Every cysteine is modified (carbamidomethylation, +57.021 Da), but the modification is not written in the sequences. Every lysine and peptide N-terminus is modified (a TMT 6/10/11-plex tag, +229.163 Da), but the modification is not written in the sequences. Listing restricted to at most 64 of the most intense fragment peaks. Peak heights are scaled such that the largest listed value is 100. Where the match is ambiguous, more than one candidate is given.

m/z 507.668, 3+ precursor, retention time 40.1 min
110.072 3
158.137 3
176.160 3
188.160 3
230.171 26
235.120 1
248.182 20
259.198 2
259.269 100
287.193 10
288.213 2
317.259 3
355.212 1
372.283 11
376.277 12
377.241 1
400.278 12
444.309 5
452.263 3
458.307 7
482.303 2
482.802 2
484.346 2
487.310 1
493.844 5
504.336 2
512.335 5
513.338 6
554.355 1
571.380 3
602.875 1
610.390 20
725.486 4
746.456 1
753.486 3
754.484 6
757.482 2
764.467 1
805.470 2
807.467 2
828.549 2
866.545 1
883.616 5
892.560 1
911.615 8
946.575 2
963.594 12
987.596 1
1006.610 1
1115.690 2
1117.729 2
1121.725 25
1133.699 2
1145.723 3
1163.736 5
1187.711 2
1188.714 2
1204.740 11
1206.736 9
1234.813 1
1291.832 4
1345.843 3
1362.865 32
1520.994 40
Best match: GIPGKPHK
ID confidence: very high, 99%
Molecular formula: C62[13C]12H124N15[15N]3O15 | Calculated mass: 1519.9807 Da | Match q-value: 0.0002 | Source protein: Spore coat protein F-like protein YhcQ (yhcQ, P54601) | Measured neutral mass: 1519.982 Da | Order not fixed by the main ion series: P3-G4
Assigned peaks: 110.07: H immonium, 230.17: tag ion, 259.20: a1, 287.19: b1, 372.28: a2, 376.28: y1, 400.28: b2, 513.34: y2, 554.36: b4, 610.39: y3, 746.46: PGKPH internal, 883.62: a5, 911.62: b5, 1117.73: a7, 1121.73: y6, 1145.72: b7, 1234.81: y7, 1520.99: precursor

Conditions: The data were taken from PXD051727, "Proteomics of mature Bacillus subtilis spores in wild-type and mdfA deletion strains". Taxonomy: Bacillus subtilis PY79. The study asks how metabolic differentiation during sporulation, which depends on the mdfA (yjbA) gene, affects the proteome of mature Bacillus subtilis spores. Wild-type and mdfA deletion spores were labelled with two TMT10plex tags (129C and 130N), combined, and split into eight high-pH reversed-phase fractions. Recorded for this sample: strain: PY79; material: mature spores; extract: high pH reversed-phase peptide fraction; fraction: 8. Digestion: trypsin. Measurements were performed with Orbitrap Fusion as the instrument.